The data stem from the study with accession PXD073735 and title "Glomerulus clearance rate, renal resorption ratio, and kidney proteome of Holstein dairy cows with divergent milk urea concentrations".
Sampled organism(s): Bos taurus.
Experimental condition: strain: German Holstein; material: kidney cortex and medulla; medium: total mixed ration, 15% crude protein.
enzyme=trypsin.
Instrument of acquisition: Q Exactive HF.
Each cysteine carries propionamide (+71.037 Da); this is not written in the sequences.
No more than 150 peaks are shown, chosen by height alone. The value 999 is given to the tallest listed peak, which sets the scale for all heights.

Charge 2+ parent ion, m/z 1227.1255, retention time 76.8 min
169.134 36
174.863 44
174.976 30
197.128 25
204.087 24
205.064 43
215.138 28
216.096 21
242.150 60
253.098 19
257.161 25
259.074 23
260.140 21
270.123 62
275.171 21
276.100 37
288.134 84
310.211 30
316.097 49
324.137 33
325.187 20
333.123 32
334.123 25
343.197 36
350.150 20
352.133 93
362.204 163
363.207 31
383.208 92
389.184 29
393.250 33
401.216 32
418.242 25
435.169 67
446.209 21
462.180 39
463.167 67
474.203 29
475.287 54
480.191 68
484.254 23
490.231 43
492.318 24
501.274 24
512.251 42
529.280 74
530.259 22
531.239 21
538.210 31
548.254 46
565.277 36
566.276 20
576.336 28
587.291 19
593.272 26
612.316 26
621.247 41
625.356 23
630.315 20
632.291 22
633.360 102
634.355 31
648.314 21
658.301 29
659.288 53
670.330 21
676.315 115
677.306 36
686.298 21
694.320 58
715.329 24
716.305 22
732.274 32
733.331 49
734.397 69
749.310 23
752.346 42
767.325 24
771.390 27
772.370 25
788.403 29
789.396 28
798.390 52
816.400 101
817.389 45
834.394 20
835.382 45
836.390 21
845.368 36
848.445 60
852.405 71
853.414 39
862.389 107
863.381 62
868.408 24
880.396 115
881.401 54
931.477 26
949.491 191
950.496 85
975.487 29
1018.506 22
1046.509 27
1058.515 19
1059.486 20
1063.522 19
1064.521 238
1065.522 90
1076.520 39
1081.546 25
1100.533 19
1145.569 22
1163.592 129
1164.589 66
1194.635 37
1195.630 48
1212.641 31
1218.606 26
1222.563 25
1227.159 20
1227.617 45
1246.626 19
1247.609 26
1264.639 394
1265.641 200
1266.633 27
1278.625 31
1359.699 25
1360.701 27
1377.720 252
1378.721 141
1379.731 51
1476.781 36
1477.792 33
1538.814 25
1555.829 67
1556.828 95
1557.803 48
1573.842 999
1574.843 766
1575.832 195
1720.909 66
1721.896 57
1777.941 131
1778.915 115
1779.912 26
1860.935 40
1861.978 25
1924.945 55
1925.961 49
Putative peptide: WTLQM(+15.99)GFPVITVDTNTGTISQK
How sure: 99%
Mods: oxidation on M5 | Theoretical neutral mass: 2452.2308 Da | Mass error: +2.3 ppm | Share of listed intensity explained: 74% | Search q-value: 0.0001 | Source protein: Aminopeptidase N (ANPEP, P79098) | Organism: Bos taurus
Labelled peaks: 275.171 -> y2 +QK; 362.204 -> y3 +S; 475.287 -> y4 +I; 576.336 -> y5 +T; 633.360 -> y6 +G; 734.397 -> y7 +T; 848.445 -> y8 +N; 949.491 -> y9 +T; 1064.521 -> y10 +D; 1163.592 -> y11 +V; 1264.639 -> y12 +T; 1377.720 -> y13 +I; 1476.781 -> y14 +V; 1573.842 -> y15 +P; 1720.909 -> y16 +F; 1777.941 -> y17 +G; 1924.945 -> y18 +M(+15.99); 288.134 -> b2 +WT; 401.216 -> b3 +L; 529.280 -> b4 +Q; 676.315 -> b5 +M(+15.99); 733.331 -> b6 +G; 880.396 -> b7 +F; 1076.520 -> b9 +PV; 257.161 -> y2-H2O; 931.477 -> y9-H2O; 1046.509 -> y10-H2O; 1145.569 -> y11-H2O; 1246.626 -> y12-H2O; 1247.609 -> y12-NH3; 1359.699 -> y13-H2O; 1360.701 -> y13-NH3; 1555.829 -> y15-H2O; 1556.828 -> y15-NH3; 1018.506 -> y19-NH3^2+; 270.123 -> b2-H2O; 383.208 -> b3-H2O; 512.251 -> b4-NH3; 612.316 -> b5-CH4SO; 658.301 -> b5-H2O; 659.288 -> b5-NH3; 715.329 -> b6-H2O; 716.305 -> b6-NH3; 816.400 -> b7-CH4SO; 862.389 -> b7-H2O; 863.381 -> b7-NH3; 1058.515 -> b9-H2O; 1059.486 -> b9-NH3; 260.140 -> a2; 648.314 -> a5; 852.405 -> a7; 1218.606 -> parent-NH3^2+; 169.134 -> PV-CO internal; 197.128 -> PV internal; 205.064 -> M(+15.99)G internal; 215.138 -> TL internal; 216.096 -> TN internal; 242.150 -> LQ internal; 276.100 -> QM(+15.99) internal; 310.211 -> PVI internal; 325.187 -> TLQ-H2O internal; 333.123 -> QM(+15.99)G internal; 343.197 -> TLQ internal; 352.133 -> M(+15.99)GF internal; 389.184 -> LQM(+15.99) internal; 446.209 -> LQM(+15.99)G internal; 480.191 -> QM(+15.99)GF internal; 490.231 -> TLQM(+15.99) internal; 625.356 -> PVITVD internal; 363.207 -> y3 isotope; 853.414 -> a7 isotope; 881.401 -> b7 isotope; 950.496 -> y9 isotope; 1065.522 -> y10 isotope; 1164.589 -> y11 isotope; 1265.641 -> y12 isotope; 1378.721 -> y13 isotope; 1379.731 -> y13 2nd isotope; 1477.792 -> y14 isotope; 1574.843 -> y15 isotope; 1925.961 -> y18 isotope